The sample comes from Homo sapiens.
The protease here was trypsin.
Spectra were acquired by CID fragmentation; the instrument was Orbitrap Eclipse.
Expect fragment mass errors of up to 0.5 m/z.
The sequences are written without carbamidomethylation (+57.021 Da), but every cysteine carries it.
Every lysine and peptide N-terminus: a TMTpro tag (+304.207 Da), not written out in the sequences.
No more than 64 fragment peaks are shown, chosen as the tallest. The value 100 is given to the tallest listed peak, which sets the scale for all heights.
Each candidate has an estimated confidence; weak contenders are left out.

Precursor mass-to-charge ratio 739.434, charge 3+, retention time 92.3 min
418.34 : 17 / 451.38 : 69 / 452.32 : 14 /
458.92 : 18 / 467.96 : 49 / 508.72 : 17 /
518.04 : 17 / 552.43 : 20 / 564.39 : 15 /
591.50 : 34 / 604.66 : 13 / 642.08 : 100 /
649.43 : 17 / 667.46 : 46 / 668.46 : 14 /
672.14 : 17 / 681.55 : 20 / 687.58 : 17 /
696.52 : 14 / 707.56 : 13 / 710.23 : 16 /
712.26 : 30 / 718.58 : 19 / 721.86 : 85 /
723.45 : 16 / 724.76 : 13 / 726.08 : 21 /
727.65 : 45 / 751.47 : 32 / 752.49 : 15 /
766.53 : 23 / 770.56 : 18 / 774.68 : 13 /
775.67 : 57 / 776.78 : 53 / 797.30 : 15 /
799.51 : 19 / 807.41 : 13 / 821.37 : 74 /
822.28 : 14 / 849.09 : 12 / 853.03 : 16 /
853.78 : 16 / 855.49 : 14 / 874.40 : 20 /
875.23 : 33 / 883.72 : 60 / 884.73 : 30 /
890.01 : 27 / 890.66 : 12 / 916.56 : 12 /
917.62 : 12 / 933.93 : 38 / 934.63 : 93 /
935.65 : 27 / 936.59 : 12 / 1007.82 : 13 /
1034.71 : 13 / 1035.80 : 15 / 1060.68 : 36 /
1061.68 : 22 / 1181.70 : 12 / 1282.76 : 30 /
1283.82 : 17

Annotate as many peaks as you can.
418.34 b1, 451.38 y1, 452.32 y1 iso1, 467.96 y6²⁺, 518.04 b7²⁺, 552.43 y2, 591.50 b8²⁺, 642.08 b9²⁺, 649.43 y3-H2O, 667.46 y3, 668.46 y3 iso1, 681.55 b10-H2O²⁺, 726.08 b11²⁺, 751.47 b4, 752.49 b4 iso1, 766.53 y4, 775.67 b12²⁺, 883.72 b14²⁺, 916.56 y6-H2O, 917.62 b6-H2O or y6-NH3, 934.63 y6, 1034.71 b7, 1035.80 y7, 1181.70 b8, 1282.76 b9, 1283.82 b9 iso1

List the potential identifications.
LFSVPSVFTPAVDTK
Reliability: confident